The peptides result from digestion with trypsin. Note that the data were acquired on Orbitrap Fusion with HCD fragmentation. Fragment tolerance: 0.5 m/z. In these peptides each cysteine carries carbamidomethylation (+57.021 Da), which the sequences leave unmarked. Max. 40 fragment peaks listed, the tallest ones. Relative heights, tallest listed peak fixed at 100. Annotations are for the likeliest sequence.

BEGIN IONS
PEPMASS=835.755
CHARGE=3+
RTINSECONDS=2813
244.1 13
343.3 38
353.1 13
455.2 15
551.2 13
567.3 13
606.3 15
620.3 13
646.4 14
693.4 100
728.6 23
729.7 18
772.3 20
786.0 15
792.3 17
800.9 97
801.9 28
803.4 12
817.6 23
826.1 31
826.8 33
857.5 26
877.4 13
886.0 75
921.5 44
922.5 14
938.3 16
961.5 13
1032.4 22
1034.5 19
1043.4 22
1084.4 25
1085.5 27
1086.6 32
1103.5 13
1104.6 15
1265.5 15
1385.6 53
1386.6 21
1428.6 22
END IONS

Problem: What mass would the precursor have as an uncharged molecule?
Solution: The m/z less the proton mass (1.00728), all multiplied by 3, is 2504.243 Da.

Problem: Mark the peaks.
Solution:
343.3 → y3
567.3 → y5
803.4 → y7
961.5 → y9
1032.4 → y10
1103.5 → y11
1385.6 → y14
693.4 → y14^2+
772.3 → y16^2+
800.9 → y17^2+
886.0 → y19^2+
921.5 → y20^2+
1043.4 → y22^2+
1086.6 → y23^2+
792.3 → b8
1085.5 → y11-18
646.4 → b6-18
728.6 → b16-18^2+ or y15^2+
857.5 → y18^2+ or y8-17
1034.5 → y22-17^2+ or y22-18^2+
1386.6 → y14 isotope

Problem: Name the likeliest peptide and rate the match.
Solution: GLYSNEAGIGSAPNAAASAHVSHPVK
Estimated confidence: confident